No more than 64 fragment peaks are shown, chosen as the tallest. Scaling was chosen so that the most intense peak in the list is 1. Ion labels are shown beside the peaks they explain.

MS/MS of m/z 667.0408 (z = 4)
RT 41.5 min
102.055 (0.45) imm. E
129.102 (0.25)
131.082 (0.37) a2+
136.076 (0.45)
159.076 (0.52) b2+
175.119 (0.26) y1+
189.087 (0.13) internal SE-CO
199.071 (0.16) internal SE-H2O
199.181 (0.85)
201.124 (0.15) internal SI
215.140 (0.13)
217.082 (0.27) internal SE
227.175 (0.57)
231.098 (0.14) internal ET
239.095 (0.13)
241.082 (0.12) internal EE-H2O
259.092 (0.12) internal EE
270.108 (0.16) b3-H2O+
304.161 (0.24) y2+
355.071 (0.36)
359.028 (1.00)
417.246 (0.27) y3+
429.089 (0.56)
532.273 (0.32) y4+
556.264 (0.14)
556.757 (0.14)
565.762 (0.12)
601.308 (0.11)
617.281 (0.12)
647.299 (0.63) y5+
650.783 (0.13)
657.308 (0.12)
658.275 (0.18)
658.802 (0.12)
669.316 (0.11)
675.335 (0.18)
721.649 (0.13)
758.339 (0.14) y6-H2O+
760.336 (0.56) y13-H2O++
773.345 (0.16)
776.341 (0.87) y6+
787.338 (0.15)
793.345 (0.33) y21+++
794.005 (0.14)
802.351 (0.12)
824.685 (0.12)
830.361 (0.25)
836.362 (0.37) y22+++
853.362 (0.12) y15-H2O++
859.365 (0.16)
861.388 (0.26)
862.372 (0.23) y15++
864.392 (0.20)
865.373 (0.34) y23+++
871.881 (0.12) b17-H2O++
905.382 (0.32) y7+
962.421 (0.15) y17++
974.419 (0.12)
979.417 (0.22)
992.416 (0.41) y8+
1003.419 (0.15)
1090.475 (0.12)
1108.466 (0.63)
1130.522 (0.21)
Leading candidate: ASETDTHSIGEKN(+0.98)SSQSEEDDIER (prob. 0.80); ASETDTHSIGEKNSSQ(+0.98)SEEDDIER (prob. 0.15)
Protein match: BCL2/adenovirus E1B 19 kDa protein-interacting protein 3 (BNIP3, Q12983) | Protein positions: 79-102 | Organism: Homo sapiens

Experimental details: Sample: Homo sapiens. Sample details: material: prostate tissue, FFPE radical prostatectomy; extract: whole cell protein extract, FASP digest; method: super-SILAC spike-in, SAX fractionation, Q Exactive. Protease: trypsin. The experiment used HCD for fragmentation.